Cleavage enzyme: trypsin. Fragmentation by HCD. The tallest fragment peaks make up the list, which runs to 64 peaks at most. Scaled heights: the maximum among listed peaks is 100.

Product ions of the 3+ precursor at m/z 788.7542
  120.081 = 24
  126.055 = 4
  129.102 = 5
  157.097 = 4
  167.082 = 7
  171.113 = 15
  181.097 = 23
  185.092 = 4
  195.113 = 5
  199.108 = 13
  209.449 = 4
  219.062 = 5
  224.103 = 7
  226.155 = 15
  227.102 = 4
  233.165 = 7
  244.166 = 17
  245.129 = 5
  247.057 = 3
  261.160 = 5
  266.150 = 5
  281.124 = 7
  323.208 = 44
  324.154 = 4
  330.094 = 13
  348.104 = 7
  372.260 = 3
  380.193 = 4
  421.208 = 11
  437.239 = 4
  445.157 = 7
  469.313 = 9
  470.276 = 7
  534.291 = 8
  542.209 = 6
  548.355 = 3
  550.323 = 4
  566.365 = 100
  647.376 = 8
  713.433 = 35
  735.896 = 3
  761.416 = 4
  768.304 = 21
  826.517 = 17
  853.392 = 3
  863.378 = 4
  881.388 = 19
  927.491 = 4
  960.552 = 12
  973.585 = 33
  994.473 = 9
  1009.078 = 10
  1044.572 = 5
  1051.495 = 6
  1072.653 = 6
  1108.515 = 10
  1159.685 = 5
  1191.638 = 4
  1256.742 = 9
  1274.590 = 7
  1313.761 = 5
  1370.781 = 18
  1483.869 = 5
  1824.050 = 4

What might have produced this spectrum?
PTC(+45.99)PPPELLGGPSVFIFPPKPK, 99%

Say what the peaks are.
244.166 -> y2, 372.260 -> y3, 469.313 -> y4, 566.365 -> y5, 713.433 -> y6, 826.517 -> y7, 973.585 -> y8, 1072.653 -> y9, 1159.685 -> y10, 1256.742 -> y11, 1313.761 -> y12, 1370.781 -> y13, 1483.869 -> y14, 960.552 -> y18(2+), 1009.078 -> y19(2+), 199.108 -> b2, 348.104 -> b3, 445.157 -> b4, 542.209 -> b5, 768.304 -> b7, 881.388 -> b8, 994.473 -> b9, 1051.495 -> b10, 1108.515 -> b11, 129.102 -> y1-H2O, 226.155 -> y2-H2O, 181.097 -> b2-H2O, 330.094 -> b3-H2O, 863.378 -> b8-H2O, 1274.590 -> b13-H2O, 171.113 -> a2, 853.392 -> a8, 157.097 -> internal PS-CO, 167.082 -> internal PS-H2O, 185.092 -> internal PS, 195.113 -> internal PP, 219.062 -> internal C(+45.99)P-CO, 227.102 -> internal PE, 233.165 -> internal FI-CO, 245.129 -> internal FP, 247.057 -> internal C(+45.99)P, 261.160 -> internal FI, 323.208 -> internal PPK, 324.154 -> internal PPE, 421.208 -> internal PPPE, 437.239 -> internal PPEL, 470.276 -> internal FPPK, 534.291 -> internal PPPEL, 550.323 -> internal PPELL, 647.376 -> internal PPPELL, 120.081 -> immonium F